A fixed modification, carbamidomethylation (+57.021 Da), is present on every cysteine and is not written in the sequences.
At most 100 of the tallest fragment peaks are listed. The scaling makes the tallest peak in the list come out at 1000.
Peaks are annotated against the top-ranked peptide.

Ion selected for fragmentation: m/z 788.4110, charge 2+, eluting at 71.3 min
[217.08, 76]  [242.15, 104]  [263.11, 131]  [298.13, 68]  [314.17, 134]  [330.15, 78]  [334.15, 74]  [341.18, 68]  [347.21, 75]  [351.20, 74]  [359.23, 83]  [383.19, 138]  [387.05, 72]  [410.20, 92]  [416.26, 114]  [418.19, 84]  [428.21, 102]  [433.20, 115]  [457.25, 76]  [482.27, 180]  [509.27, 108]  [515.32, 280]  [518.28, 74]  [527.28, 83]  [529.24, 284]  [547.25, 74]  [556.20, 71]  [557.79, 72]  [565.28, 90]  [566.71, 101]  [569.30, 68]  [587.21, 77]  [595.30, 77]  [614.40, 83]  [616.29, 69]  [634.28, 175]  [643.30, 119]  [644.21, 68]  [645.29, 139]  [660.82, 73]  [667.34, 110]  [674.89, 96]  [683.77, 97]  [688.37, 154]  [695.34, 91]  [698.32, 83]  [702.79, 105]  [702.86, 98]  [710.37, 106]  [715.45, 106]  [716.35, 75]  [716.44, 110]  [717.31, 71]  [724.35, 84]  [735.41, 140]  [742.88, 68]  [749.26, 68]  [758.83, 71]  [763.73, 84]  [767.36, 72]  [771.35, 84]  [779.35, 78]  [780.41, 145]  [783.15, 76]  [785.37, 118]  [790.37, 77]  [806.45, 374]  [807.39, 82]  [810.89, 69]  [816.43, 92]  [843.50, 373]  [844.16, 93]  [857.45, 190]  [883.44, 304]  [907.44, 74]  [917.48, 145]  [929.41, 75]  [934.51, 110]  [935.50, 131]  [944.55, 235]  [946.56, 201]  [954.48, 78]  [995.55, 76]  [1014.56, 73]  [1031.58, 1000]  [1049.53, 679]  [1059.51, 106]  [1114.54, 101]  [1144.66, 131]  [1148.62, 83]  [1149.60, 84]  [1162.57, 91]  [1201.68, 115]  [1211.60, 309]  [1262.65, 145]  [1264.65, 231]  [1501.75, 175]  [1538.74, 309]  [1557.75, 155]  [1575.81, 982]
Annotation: 359.23 -> y3+; 735.41 -> y6+; 806.45 -> y7+; 934.51 -> y8+; 1049.53 -> y9+; 1148.62 -> y10+; 1262.65 -> y11+; 688.37 -> y12++; 314.17 -> b3+; 428.21 -> b4+; 527.28 -> b5+; 917.48 -> y8-NH3+; 410.20 -> b4-H2O+; 509.27 -> b5-H2O+; 1575.81 -> prec+
Assignment: EAINVDQAFQTIAR (prob. 0.99)
Monoisotopic mass: 1574.8053 Da; Precursor mass error: +1.4 ppm; Bond coverage: 8 of 13; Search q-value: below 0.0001

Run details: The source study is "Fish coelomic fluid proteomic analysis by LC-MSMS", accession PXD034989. The peptides result from digestion with trypsin. MS/MS acquired on timsTOF Pro.